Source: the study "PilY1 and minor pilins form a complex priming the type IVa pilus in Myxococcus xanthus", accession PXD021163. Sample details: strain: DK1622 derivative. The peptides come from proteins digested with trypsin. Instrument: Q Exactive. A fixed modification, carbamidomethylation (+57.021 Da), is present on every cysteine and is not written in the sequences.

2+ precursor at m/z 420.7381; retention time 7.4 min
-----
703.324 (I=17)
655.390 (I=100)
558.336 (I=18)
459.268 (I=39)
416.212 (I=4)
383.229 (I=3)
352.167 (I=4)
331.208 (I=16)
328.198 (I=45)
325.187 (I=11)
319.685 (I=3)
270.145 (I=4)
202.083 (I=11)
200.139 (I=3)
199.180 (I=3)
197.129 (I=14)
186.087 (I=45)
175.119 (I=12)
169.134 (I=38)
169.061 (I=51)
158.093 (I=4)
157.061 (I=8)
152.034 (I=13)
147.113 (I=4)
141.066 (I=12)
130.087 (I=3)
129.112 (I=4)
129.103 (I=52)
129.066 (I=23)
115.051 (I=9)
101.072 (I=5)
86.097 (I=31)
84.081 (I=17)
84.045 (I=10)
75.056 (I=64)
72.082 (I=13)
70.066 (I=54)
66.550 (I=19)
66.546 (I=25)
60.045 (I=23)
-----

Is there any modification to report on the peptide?
No, nothing to report.

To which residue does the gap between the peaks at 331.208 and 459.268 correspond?
The observed gap, 128.060, agrees with the residue mass of glutamine (Q), 128.059.

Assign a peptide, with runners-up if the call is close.
1. GQPVQVGR: 99%

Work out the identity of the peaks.
imm P = 70.066, imm V = 72.082, imm Q-NH3 = 84.045, imm Q = 101.072, a2 = 158.093, b2-NH3 = 169.061, int PV-CO = 169.134, y1 = 175.119, b2 = 186.087, int PV = 197.129, y6-NH3^2 = 319.685, int QPV = 325.187, y6^2 = 328.198, y3 = 331.208, y4 = 459.268, y5 = 558.336, y6 = 655.390

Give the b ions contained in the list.
b2.

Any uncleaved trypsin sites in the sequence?
Count: 0.

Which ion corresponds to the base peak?
Ion: y6. m/z: 655.390. Corresponds to the last 6 residues (PVQVGR), charge 1+.

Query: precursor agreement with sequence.
The calculated m/z equals 420.7380; accordingly, the error equals +0.4 ppm.